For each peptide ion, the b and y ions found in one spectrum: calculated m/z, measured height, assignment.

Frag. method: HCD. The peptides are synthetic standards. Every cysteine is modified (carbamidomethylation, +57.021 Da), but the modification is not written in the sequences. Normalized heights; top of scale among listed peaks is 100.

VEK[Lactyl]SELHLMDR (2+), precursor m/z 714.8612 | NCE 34
175.119 | 66 <y_1>
229.118 | 49 <b_2>
290.146 | 8 <y_2>
336.168 | 5 <y_5++>
421.186 | 27 <y_3>
429.234 | 26 <b_3>
457.232 | 4 <y_7++>
500.748 | 14 <y_8++>
516.266 | 5 <b_4>
534.270 | 38 <y_4>
600.806 | 35 <y_9++>
665.327 | 11 <y_10++>
671.329 | 63 <y_5>
758.393 | 4 <b_6>
784.413 | 41 <y_6>
895.452 | 12 <b_7>
913.456 | 33 <y_7>
1000.488 | 100 <y_8>
1200.604 | 57 <y_9>
1329.647 | 10 <y_10>

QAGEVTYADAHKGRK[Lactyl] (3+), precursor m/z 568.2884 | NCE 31
110.071 | 67 <y_1++>
200.103 | 13 <b_2>
219.134 | 2 <y_1>
349.209 | 9 <y_5++>
375.235 | 11 <y_2>
432.257 | 100 <y_3>
442.241 | 8 <y_7++>
477.759 | 10 <y_8++>
560.351 | 16 <y_4>
572.257 | 4 <b_11++>
609.815 | 56 <y_10++>
659.349 | 29 <y_11++>
697.410 | 8 <y_5>
723.870 | 1 <y_12++>
752.381 | 19 <y_13++>
768.448 | 10 <y_6>
820.384 | 2 <b_8>
883.474 | 11 <y_7>
935.411 | 1 <b_9>
954.512 | 4 <y_8>
1117.575 | 2 <y_9>
1218.623 | 3 <y_10>

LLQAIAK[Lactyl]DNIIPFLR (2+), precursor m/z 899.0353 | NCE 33
175.119 | 38 <y_1>
227.175 | 13 <b_2>
355.234 | 40 <b_3>
426.271 | 19 <b_4>
532.324 | 100 <y_4>
645.408 | 16 <y_5>
872.535 | 35 <y_7>
987.562 | 34 <y_8>
1187.678 | 43 <y_9>
1258.715 | 87 <y_10>
1371.799 | 29 <y_11>
1442.837 | 31 <y_12>

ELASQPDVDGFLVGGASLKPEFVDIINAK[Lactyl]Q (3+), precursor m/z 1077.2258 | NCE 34
147.076 | 31 <y_1>
243.134 | 29 <b_2>
314.171 | 18 <b_3>
347.193 | 100 <y_2>
401.203 | 7 <b_4>
418.230 | 11 <y_3>
437.237 | 1 <y_7++>
529.262 | 10 <b_5>
532.273 | 14 <y_4>
645.357 | 3 <y_5>
673.354 | 4 <y_11++>
741.341 | 1 <b_7>
840.410 | 3 <b_8>
955.437 | 2 <b_9>
1012.458 | 4 <b_10>
1109.609 | 1 <y_20++>
1159.527 | 6 <b_11>
1179.105 | 1 <b_23++>
1236.618 | 1 <b_24++>
1272.611 | 4 <b_12>
1345.700 | 2 <y_11>
1371.679 | 2 <b_13>
1458.753 | 1 <y_27++>
1473.795 | 2 <y_12>
1556.759 | 1 <b_16>
1643.791 | 1 <b_17>
1744.948 | 1 <y_15>
1801.969 | 1 <y_16>
1858.991 | 2 <y_17>

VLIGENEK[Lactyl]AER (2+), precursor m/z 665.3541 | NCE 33
175.119 | 7 <y_1>
213.160 | 37 <b_2>
304.162 | 4 <y_2>
326.244 | 1 <b_3>
375.199 | 8 <y_3>
383.265 | 1 <b_4>
409.704 | 1 <y_6++>
502.736 | 1 <y_8++>
559.278 | 5 <y_9++>
575.315 | 11 <y_4>
704.357 | 6 <y_5>
755.393 | 1 <b_7>
818.400 | 19 <y_6>
947.443 | 10 <y_7>
1004.464 | 100 <y_8>
1117.548 | 56 <y_9>
1230.632 | 4 <y_10>

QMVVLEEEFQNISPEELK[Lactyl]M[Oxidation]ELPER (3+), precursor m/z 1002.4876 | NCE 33
175.119 | 39 <y_1>
260.106 | 13 <b_2>
359.175 | 20 <b_3>
401.214 | 100 <y_3>
458.243 | 15 <b_4>
514.298 | 49 <y_4>
643.341 | 30 <y_5>
700.370 | 8 <b_6>
829.412 | 9 <b_7>
958.455 | 21 <b_8>
1105.523 | 11 <b_9>
1233.582 | 6 <b_10>
1347.625 | 11 <b_11>

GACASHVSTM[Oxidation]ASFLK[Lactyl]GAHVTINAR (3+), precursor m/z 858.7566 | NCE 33
129.066 | 2 <b_2>
175.119 | 17 <y_1>
289.096 | 3 <b_3>
360.199 | 17 <y_3>
405.733 | 27 <y_7++>
441.251 | 4 <y_8++>
469.762 | 12 <y_9++>
473.283 | 10 <y_4>
569.820 | 17 <y_10++>
574.331 | 45 <y_5>
626.362 | 11 <y_11++>
673.399 | 36 <y_6>
699.896 | 4 <y_12++>
743.412 | 7 <y_13++>
778.931 | 5 <y_14++>
810.458 | 42 <y_7>
881.495 | 20 <y_8>
938.517 | 100 <y_9>
946.488 | 19 <y_17++>
996.023 | 10 <y_18++>
1064.552 | 9 <y_19++>
1108.068 | 7 <y_20++>
1138.633 | 45 <y_10>
1251.717 | 26 <y_11>
1398.785 | 9 <y_12>
1485.817 | 8 <y_13>
1556.854 | 5 <y_14>